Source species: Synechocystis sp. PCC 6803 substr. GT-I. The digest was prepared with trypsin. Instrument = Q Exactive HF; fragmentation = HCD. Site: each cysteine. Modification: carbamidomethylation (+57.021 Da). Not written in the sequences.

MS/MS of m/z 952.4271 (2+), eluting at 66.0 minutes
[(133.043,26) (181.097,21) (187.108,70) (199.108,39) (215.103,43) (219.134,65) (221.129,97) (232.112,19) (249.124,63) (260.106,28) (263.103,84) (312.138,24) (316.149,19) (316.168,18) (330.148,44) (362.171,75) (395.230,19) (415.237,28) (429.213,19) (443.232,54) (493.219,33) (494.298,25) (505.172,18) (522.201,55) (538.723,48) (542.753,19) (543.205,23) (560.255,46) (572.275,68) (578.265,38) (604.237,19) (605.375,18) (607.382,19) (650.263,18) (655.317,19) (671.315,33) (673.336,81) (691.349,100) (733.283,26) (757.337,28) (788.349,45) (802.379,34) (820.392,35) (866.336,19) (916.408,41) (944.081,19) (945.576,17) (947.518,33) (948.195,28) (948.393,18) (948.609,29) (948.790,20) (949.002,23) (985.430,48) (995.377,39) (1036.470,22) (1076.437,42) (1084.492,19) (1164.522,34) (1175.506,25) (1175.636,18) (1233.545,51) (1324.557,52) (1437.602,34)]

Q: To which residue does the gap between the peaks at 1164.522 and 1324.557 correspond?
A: Gap of 160.035 observed, consistent with residue mass 160.031 for cysteine (C) with carbamidomethylation.

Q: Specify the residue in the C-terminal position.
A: The residue is threonine (T).

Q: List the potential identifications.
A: TFPTMIETDQCVFDVT, high, 99%

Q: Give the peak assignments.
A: 219.134 [y2], 249.124 [b2], 578.265 [b5], 691.349 [b6], 820.392 [b7], 1036.470 [b9], 1164.522 [b10], 1324.557 [b11], 316.149 [y3-H2O], 429.213 [b4-H2O], 560.255 [b5-H2O], 673.336 [b6-H2O], 802.379 [b7-H2O], 221.129 [a2], 312.138 [int. PTM-H2O], 330.148 [int. PTM], 362.171 [int. VFD], 443.232 [int. PTMI], 505.172 [int. TDQC], 522.201 [int. CVFD], 572.275 [int. PTMIE], 133.043 [immonium C(cam)]

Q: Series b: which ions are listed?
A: b2, b5, b6, b7, b9, b10 and b11.

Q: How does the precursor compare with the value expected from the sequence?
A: That is an error of +0.9 ppm, since the calculated m/z is 952.4263.